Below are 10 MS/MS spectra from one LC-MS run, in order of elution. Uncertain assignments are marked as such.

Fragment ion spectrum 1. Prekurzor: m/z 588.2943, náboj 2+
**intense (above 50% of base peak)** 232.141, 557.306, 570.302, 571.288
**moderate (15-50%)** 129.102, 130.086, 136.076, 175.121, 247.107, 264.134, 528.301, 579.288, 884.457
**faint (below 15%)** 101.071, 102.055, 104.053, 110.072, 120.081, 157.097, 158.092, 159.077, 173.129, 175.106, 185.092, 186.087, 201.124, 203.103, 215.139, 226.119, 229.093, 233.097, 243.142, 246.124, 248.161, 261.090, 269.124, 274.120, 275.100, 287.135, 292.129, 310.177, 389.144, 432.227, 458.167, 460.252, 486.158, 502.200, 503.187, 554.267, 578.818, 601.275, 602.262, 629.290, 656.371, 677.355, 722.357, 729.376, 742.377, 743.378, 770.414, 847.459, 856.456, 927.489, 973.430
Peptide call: QYNNVPLDGR
How sure: high
Other contenders: -
Explained peaks:
ion	m/z
y5	557.306
y2	232.141
y1	175.121
y8	884.457
immonium Y	136.076
parent-H2O 2+	579.288
a2	264.134
a1	101.071
y6	656.371
y7	770.414
b5-NH3	602.262
b3-NH3	389.144
int NN	229.093
b4-NH3	503.187
b2-NH3	275.100
y4	460.252
b2-H2O	274.120
b4-H2O	502.200
y1-NH3	158.092
b5-H2O	601.275
b2	292.129

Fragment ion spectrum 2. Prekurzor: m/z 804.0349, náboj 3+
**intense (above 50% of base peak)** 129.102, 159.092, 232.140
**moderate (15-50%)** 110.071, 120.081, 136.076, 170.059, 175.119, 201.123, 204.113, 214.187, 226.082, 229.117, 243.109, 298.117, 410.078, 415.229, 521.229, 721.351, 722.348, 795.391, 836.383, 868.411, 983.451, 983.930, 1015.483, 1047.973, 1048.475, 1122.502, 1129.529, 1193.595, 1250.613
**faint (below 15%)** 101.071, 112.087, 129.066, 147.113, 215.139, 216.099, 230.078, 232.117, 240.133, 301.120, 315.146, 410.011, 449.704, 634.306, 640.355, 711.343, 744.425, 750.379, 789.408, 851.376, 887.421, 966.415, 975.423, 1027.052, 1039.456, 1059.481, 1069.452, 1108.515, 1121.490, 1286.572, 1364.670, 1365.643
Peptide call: WQKDDLENNHNFFSISSDGR picked at isotope +1
How sure: high
Other contenders: -
Explained peaks:
ion	m/z
immonium W	159.092
y2	232.140
y7 iso1	722.348
y7	721.351
immonium H	110.071
y18 2+ iso1	1048.475
y10	1129.529
y9	1015.483
y8	868.411
b2-NH3	298.117
y5	521.229
y1	175.119
y18 2+	1047.973
immonium F	120.081
y17 2+	983.930
y6	634.306
y18-NH3 2+	1039.456
y8-NH3	851.376
b2	315.146
immonium Q	101.071
y17-NH3 2+	975.423
b7-NH3 2+	449.704
immonium R-NH3	112.087

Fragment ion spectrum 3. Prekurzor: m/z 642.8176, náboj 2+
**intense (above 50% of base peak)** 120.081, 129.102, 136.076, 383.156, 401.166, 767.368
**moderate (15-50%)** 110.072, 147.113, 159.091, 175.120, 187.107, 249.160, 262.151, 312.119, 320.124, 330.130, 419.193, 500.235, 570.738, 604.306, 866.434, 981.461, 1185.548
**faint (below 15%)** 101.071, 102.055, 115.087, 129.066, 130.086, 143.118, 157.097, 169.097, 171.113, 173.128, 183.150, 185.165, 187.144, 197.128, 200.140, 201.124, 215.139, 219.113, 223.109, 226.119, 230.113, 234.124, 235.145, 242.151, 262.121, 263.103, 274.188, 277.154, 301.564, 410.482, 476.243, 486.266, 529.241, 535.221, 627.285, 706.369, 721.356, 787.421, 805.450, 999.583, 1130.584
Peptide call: VGFDVYQVDSR
How sure: high
Other contenders: -
Explained peaks:
ion	m/z
immonium Y	136.076
immonium F	120.081
a2	129.102
y6	767.368
y2	262.151
y1	175.120
y8	981.461
y5	604.306
y7	866.434
b4	419.193
y10	1185.548
int GFD	320.124
immonium Q	101.071
b2	157.097
y4	476.243

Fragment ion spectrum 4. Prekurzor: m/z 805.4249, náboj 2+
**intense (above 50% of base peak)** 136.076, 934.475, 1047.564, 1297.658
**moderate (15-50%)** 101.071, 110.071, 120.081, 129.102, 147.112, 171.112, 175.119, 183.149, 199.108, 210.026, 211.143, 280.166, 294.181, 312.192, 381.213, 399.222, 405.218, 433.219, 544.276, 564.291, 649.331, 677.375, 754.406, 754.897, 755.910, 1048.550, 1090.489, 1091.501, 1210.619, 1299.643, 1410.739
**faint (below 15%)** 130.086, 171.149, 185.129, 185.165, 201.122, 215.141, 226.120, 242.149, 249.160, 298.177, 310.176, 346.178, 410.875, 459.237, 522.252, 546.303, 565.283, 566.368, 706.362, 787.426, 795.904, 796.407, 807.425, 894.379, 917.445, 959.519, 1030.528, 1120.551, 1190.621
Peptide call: TPISYLQELC[+57.0215]TKR picked at isotope +1
How sure: high
Other contenders: -
Explained peaks:
ion	m/z
y10	1297.658
y7	934.475
y8	1047.564
immonium Y	136.076
y9	1210.619
b2	199.108
y1	175.119
a2	171.112
b3	312.192
y5	677.375
y4	564.291
int PI-CO	183.149
y10 2+	649.331
b4	399.222
b5-H2O	544.276
immonium Q	101.071
int PI	211.143
y11	1410.739
b4-H2O	381.213
b3-H2O	294.181
y12 2+	754.406
int PIS-H2O	280.166
int IS	201.122
int LQ	242.149
int PIS	298.177
parent-NH3 2+	796.407
y8-NH3	1030.528
y7-NH3	917.445

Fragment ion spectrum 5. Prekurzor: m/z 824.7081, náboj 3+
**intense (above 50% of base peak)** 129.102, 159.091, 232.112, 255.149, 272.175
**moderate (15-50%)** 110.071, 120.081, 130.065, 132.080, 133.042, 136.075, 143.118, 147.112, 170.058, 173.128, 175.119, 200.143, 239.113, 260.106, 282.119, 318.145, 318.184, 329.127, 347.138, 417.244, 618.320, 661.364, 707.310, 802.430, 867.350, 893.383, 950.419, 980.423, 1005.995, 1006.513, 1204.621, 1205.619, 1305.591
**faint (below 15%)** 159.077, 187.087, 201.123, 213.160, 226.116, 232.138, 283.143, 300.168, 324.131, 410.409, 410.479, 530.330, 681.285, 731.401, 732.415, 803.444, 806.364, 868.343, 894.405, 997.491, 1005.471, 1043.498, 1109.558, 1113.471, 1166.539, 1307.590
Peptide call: WLGELDEHADPNC[+57.0215]C[+57.0215]IMIVGNK picked at isotope +1
How sure: fairly high
Other contenders: -
Explained peaks:
ion	m/z
a2	272.175
immonium W	159.091
y1-H2O	129.102
immonium H	110.071
y4	417.244
y1	147.112
immonium C(cam)	133.042
y11	1305.591
b8	980.423
y6	661.364
b2	300.168
y14-NH3 2+	806.364
y5	530.330
Probable second peptide in the scan: LVNSPC[+57.0215]C[+57.0215]IVTSQYGWSANMER (3+, m/z 824.71): y1 175.119, b2 213.160, y6 707.310, y7 893.383, b9 1043.498, y9 1113.471

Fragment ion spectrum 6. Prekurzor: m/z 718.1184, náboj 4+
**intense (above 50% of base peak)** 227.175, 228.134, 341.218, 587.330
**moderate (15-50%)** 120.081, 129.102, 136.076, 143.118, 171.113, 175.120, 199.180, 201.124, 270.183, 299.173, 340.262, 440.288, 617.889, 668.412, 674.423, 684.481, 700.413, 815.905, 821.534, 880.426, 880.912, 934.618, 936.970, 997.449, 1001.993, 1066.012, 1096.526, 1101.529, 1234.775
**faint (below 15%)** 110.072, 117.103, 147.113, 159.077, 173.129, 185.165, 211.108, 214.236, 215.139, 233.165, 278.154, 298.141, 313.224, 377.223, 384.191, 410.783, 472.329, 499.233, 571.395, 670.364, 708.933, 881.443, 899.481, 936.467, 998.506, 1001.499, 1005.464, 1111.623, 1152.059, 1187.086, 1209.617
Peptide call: VQAVVAVAEELETEQYHDIDRINAR picked at isotope +1
How sure: fairly high
Other contenders: -
Explained peaks:
ion	m/z
b2	228.134
y18 2+	1101.529
y13 2+	815.905
y15 2+	936.970
b3	299.173
y16 2+ iso1	1001.993
y1	175.120
y17 2+	1066.012
y14 2+	880.426
immonium Y	136.076
y16 2+	1001.499
b2-NH3	211.108
immonium H	110.072

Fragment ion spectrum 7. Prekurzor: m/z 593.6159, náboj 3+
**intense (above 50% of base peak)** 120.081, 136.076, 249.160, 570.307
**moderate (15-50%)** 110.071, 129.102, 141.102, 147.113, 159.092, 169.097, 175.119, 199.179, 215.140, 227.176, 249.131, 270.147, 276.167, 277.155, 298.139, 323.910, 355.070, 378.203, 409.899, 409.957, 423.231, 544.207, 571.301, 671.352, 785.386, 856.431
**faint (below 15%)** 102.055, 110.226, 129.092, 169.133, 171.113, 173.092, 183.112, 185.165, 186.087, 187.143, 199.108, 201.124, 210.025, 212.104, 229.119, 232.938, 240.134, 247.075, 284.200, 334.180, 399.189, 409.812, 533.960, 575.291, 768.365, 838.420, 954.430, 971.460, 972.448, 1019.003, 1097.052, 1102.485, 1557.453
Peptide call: YITPAEMDANTFFTR picked at isotope +2
How sure: high
Other contenders: -
Explained peaks:
ion	m/z
a2	249.160
immonium Y	136.076
immonium F	120.081
y4	570.307
y3	423.231
b2	277.155
int PAE	298.139
y1	175.119
y5	671.352
int PA	169.097
y7	856.431
int TPA	270.147
int PAEMD	544.207
int IT	215.140
b3	378.203
int PA-CO	141.102
y2	276.167
int TP	199.108
y8-NH3	954.430
int MD	247.075
y7-H2O	838.420
int IT-CO	187.143
immonium E	102.055
int AN	186.087
y6-NH3	768.365
y8	971.460
int TPAE	399.189
int TP-CO	171.113

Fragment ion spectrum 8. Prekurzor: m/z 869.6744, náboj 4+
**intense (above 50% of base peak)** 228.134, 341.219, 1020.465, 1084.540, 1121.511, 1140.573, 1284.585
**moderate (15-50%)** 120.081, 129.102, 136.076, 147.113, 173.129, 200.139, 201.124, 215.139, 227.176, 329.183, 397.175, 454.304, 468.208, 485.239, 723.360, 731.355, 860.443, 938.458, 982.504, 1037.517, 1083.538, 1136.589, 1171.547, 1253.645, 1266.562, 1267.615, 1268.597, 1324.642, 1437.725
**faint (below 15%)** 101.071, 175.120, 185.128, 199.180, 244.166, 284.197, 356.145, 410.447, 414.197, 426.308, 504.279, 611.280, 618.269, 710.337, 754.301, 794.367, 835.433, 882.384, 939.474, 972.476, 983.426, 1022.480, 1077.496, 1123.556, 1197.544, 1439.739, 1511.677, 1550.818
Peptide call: VQFQPDKNSTLASVSEDC[+57.0215]TVMVVDIAEEHPK picked at isotope +2
How sure: fairly high
Other contenders: -
Explained peaks:
ion	m/z
y18-H2O 2+	1020.465
b2	228.134
y11	1267.615
immonium F	120.081
y1-H2O	129.102
y9	1037.517
b23 2+	1268.597
y8	938.458
y1	147.113
y10	1136.589
a2	200.139
b4-H2O	485.239
immonium Q	101.071
y6	710.337
b8-H2O	939.474
y2	244.166
b29 3+	1077.496

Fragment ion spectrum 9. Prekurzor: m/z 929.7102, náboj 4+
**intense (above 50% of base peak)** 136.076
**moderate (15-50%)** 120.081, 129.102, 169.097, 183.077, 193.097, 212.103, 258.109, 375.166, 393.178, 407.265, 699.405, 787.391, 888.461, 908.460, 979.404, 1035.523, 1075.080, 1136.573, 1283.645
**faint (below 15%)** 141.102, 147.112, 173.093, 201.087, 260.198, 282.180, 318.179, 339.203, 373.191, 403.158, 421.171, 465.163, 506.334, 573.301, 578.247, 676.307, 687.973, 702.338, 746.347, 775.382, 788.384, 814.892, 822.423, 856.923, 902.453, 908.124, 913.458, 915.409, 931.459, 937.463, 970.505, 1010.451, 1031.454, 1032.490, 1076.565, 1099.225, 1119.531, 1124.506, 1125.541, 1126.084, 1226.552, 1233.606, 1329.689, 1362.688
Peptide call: EAGYPAIGFSPM[+15.9949]NNTPILLHDHNEFLNEAVFLK picked at isotope +1
How sure: low
Other contenders: EAGYPAIGFSPM[+15.9949]NN[+0.9840]TPILLHDHNEFLNEAVFLK, very low; EAGYPAIGFSPM[+15.9949]N[+0.9840]NTPILLHDHNEFLNEAVFLK, very low; EAGYPAIGFSP[+15.9949]MNNTPILLHDHNEFLNEAVFLK picked at isotope +1, very low
Explained peaks under the best match:
ion	m/z
immonium Y	136.076
y18 2+	1075.080
b3	258.109
a4	393.178
immonium F	120.081
y23 3+ iso1	908.460
y3	407.265
b2-H2O	183.077
y1-H2O	129.102
y1	147.112
b4-H2O	403.158
int PAI	282.180
y23 3+	908.124
int PAIGFS	573.301
int PAIG	339.203
b2	201.087
y15 2+	913.458
a2	173.093
b4	421.171
y13 2+	788.384
b21-NH3 2+	1119.531
y2	260.198
int IGF	318.179
y4	506.334
y14 2+	856.923
b7	702.338

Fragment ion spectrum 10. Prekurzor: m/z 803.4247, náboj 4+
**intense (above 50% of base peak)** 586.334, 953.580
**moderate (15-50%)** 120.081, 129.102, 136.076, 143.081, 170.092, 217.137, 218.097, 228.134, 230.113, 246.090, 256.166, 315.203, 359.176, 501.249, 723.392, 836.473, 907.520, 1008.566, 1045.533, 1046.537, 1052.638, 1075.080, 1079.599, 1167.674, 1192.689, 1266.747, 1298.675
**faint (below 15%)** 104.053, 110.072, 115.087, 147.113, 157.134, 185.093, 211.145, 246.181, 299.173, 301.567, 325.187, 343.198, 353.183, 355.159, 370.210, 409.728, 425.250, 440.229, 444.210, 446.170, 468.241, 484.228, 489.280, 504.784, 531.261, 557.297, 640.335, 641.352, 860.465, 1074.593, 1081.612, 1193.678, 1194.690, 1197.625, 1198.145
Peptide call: AALNMITTN[+0.9840]MSLDLKNDGILATAIHPGWVK picked at isotope +1
How sure: low
Other contenders: AALNMITTNMSLDLKN[+0.9840]DGILATAIHPGWVK picked at isotope +1, low
Explained peaks under the best match:
ion	m/z
y5	586.334
y10	1079.599
y9	1008.566
y11	1192.689
y8	907.520
y6	723.392
b5	501.249
y7	836.473
y24 2+	1298.675
int LNM	359.176
y1-H2O	129.102
b2	143.081
b3	256.166
int ALN	299.173
y22 2+	1197.625
y4	489.280
y20 2+	1074.593
y1	147.113
b4	370.210
y2	246.181
immonium M	104.053
a2	115.087
immonium H	110.072
b4-NH3	353.183
b5-NH3	484.228
y9 2+	504.784
int PGWV	440.229

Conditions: The sample material stems from Dreissena rostriformis bugensis. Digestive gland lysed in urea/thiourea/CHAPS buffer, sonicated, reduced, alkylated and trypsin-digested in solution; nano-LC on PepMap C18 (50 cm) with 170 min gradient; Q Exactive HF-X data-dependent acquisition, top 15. The sample: material: digestive gland. Digestion enzyme: trypsin. The mass spectrometer was Q Exactive HF-X.